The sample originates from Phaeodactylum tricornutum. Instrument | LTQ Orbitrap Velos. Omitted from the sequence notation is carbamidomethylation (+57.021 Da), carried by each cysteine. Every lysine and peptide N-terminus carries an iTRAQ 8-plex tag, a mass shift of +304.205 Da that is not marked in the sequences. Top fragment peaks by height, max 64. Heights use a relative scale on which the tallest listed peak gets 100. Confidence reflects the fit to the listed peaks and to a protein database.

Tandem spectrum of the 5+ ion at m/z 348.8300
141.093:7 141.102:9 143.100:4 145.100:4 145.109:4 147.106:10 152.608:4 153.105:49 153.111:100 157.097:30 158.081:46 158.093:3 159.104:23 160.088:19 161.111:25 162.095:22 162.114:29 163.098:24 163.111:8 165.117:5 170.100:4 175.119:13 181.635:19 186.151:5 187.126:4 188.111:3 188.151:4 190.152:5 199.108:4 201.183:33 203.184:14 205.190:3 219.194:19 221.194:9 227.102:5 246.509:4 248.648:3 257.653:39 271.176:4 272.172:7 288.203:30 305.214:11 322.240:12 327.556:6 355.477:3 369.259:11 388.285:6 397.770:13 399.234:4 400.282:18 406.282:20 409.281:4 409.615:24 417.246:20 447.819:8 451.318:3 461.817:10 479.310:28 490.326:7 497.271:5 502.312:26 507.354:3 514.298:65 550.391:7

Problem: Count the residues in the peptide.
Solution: The peptide has 7 residues.

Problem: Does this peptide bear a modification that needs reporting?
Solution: No, none.

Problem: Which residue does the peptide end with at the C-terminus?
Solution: It is arginine (R).

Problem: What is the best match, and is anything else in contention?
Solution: KGKPELR 0.99

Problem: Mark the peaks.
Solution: 175.119 -> y1, 288.203 -> y2, 417.246 -> y3, 514.298 -> y4, 257.653 -> y4^2, 502.312 -> y6^2, 369.259 -> b1^2, 397.770 -> b2^2, 409.615 -> b3^3, 158.093 -> y1-NH3, 271.176 -> y2-NH3, 399.234 -> y3-H2O, 497.271 -> y4-NH3, 248.648 -> y4-H2O^2, 305.214 -> intact tag

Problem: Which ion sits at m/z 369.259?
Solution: Peak m/z 369.259 -> b1^2: the first residue (K), charge 2+.

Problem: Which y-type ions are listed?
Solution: y1, y2, y3, y4 and y6.

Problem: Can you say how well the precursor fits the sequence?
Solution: Error in ppm: -2.8 (calculated m/z 348.8310).

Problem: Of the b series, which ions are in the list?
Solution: b1, b2 and b3.